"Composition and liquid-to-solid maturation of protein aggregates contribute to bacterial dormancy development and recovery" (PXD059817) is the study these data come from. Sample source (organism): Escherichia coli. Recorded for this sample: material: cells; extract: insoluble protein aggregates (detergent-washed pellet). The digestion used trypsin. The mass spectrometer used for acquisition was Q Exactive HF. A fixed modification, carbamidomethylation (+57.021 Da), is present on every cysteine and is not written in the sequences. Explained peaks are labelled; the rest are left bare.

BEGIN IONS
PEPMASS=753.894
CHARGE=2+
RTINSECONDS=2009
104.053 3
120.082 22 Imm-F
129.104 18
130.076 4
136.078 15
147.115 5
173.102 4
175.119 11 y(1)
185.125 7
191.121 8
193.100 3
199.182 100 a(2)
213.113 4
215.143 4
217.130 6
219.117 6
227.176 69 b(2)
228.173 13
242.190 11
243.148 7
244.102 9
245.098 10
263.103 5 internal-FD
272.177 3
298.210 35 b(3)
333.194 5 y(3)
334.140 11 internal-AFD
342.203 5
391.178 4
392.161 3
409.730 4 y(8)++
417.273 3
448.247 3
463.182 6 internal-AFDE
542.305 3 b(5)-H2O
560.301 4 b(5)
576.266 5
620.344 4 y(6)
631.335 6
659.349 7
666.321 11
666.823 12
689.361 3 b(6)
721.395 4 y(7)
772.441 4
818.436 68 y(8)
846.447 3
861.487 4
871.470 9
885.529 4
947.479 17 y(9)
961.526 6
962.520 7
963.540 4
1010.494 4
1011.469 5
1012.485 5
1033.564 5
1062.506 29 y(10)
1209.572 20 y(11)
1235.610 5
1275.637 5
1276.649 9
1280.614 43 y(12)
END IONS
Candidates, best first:
- IIAFDEPTSSLSAR, secure
Molecular formula: C66H107N17O23
Monoisotopic mass: 1505.7726 Da
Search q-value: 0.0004
Species: Escherichia coli
Neutral mass: 1505.773 Da
Order not shown by the fragments: S9-L11, S12-A13